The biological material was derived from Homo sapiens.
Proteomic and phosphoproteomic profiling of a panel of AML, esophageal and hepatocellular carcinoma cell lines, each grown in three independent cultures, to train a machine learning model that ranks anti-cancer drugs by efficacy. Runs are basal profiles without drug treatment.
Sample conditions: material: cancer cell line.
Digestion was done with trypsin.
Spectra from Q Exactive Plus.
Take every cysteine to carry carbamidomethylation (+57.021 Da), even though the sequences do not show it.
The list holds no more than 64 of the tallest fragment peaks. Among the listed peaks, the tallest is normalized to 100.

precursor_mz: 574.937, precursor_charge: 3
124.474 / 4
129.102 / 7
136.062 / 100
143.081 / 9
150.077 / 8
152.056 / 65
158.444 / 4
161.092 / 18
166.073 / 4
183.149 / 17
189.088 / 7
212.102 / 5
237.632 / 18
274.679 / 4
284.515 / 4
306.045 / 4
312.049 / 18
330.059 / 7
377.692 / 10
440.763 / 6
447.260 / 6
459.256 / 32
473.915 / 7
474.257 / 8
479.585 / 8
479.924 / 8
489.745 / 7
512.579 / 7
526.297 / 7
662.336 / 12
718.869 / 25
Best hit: STPHRT(ph)PIIT(ph)PNTK, probability 0.80 / none of these, probability 0.20
Observed mass: 1721.789 Da
Assignments:
ion	m/z
y4	459.256
b2	189.088
b4(2+)	212.102
y1-H2O	129.102
y12-H3PO4(2+)	718.869
b6-H3PO4	662.336
a2	161.092